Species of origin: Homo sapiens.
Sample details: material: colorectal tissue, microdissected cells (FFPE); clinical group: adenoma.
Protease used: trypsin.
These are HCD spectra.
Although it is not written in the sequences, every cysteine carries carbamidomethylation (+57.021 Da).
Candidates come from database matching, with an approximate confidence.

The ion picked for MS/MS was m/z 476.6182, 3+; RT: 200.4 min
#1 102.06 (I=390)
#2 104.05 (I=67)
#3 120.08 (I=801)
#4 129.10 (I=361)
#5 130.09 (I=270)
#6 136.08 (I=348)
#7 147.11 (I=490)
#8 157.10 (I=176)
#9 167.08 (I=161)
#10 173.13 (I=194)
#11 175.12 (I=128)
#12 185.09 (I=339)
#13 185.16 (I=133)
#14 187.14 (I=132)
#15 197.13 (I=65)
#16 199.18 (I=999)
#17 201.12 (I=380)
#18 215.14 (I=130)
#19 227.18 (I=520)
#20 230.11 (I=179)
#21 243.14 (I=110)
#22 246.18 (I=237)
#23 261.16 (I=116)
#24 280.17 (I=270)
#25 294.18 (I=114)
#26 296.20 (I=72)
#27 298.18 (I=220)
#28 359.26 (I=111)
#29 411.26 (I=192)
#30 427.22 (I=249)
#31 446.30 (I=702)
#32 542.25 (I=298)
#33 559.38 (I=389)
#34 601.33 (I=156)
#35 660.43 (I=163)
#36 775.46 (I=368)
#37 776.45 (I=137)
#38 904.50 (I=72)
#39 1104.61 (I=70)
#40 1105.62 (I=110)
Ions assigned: [(199.18, "a2"), (446.30, "y4"), (227.18, "b2"), (147.11, "y1"), (102.06, "E immonium"), (559.38, "y5"), (201.12, "SL internal"), (775.46, "y7"), (129.10, "y1-H2O"), (185.09, "PS internal"), (542.25, "PSLED internal"), (280.17, "LPS-H2O internal"), (130.09, "y1-NH3"), (427.22, "PSLE internal"), (246.18, "y2"), (298.18, "LPS internal"), (173.13, "SL-CO internal"), (411.26, "b4"), (157.10, "PS-CO internal"), (660.43, "y6"), (167.08, "PS-H2O internal"), (601.33, "y11²⁺"), (215.14, "y4-NH3²⁺"), (359.26, "y3"), (243.14, "LE internal"), (904.50, "y8"), (1104.61, "y10")]
Candidate sequences:
- ILPSLEDTLSLVK - very strong
Mods: none
Calculated monoisotopic mass: 1426.8283 Da
Matched intensity: 77%
From protein: tRNA-dihydrouridine(20) synthase [NAD(P)+]-like (DUS2, Q9NX74)
Position in protein: 158-170
Organism: Homo sapiens
Residues whose order the peaks leave open: none